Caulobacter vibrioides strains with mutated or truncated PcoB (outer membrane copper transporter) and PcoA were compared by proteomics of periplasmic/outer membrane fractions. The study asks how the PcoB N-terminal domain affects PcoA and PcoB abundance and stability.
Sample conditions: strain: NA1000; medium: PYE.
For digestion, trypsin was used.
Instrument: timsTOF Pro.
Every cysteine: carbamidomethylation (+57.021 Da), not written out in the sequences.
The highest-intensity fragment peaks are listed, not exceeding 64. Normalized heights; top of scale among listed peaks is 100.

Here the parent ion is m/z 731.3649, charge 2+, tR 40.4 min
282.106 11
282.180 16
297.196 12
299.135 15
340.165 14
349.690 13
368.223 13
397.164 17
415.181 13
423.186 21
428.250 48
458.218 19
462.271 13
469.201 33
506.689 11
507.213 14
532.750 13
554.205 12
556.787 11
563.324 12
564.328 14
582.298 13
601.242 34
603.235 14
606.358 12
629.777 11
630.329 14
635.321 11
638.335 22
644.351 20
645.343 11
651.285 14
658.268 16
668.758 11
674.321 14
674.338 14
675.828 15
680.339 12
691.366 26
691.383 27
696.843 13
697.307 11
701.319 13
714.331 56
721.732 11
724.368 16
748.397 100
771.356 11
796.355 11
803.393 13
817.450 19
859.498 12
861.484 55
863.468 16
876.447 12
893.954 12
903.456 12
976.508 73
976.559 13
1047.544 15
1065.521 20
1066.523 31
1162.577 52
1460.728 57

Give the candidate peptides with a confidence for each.
1. ADIDADLGGATAMLK - 99%

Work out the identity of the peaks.
* 415.181 = b4
* 462.271 = y4
* 563.324 = y5
* 601.242 = b6
* 638.335 = y13++
* 691.383 = y7
* 714.331 = b7
* 748.397 = y8
* 771.356 = b8
* 861.484 = y9
* 976.508 = y10
* 1047.544 = y11
* 1162.577 = y12

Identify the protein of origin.
Translocation and assembly module TamB C-terminal domain-containing protein (CCNA_01676, A0A0H3C8I6), residues 832 to 846.

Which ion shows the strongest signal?
m/z 748.397 represents y8, namely the last 8 residues (GGATAMLK), charge 1+.